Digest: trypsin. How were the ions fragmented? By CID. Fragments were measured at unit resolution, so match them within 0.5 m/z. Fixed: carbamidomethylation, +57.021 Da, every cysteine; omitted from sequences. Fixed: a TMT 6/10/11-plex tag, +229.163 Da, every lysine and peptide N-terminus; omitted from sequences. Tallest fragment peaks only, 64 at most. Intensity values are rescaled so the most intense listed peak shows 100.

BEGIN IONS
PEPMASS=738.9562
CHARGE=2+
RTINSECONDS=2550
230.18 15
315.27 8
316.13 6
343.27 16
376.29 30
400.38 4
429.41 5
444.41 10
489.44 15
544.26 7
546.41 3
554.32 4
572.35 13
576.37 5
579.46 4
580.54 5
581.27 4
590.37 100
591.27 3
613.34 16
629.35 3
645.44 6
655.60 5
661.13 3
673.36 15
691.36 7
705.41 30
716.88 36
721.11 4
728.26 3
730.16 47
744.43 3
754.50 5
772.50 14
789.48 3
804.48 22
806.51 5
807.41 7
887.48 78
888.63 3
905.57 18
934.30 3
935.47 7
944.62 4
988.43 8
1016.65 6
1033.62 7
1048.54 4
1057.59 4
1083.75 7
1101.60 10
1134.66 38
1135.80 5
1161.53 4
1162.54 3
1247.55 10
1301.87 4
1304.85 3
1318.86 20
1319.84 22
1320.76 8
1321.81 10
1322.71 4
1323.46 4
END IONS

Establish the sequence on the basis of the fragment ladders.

Neutral precursor mass: 1475.898 Da, from m/z 738.9562 at charge 2+.

From a start of water plus a proton (19.018), the y ions read from the C-terminal end:
y1 376.29: +357.27 = K(+229.16)
y2 489.44: +113.15 = L/I
y3 590.37: +100.93 = T
y4 705.41: +115.04 = D
y5 804.48: +99.07 = V
y6 905.57: +101.09 = T
y7 1033.62: +128.05 = Q
y8 1134.66: +101.04 = T
Final y -> MH+: 342.25 = L/I with the terminal +229.16

Series: b; read from: N-terminus; start: a proton (1.007):
b1 343.27: +342.26 = L/I with the terminal +229.16
b3 572.35: +229.08 = a gap that may be D + N, or Q + T (this step gives no order)
b4 673.36: +101.01 = T
b5 772.50: +99.14 = V
b6 887.48: +114.98 = D
b7 988.43: +100.95 = T
b8 1101.60: +113.17 = L/I
The gap from the last b ion to the whole peptide (MH+, less water) is 357.29, which corresponds to K(+229.16)

The spectrum is assigned to LTQTVDTLK, calculated mass 1475.896 Da. The mass differences alone cannot distinguish L from I.

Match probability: 99%
Peak assignments:
* 376.29 = y1
* 489.44 = y2
* 590.37 = y3
* 705.41 = y4
* 804.48 = y5
* 905.57 = y6
* 1033.62 = y7
* 1134.66 = y8
* 343.27 = b1
* 572.35 = b3
* 673.36 = b4
* 772.50 = b5
* 887.48 = b6
* 988.43 = b7
* 1101.60 = b8
* 1016.65 = y7-17
* 554.32 = b3-18
* 754.50 = b5-18
* 1083.75 = b8-18
* 315.27 = a1
* 544.26 = a3
* 645.44 = a4
* 744.43 = a5
* 444.41 = b2 or y6-18(2+)
* 730.16 = prec-18(2+)
* 591.27 = y3+i
* 888.63 = b6+i
* 1135.80 = y8+i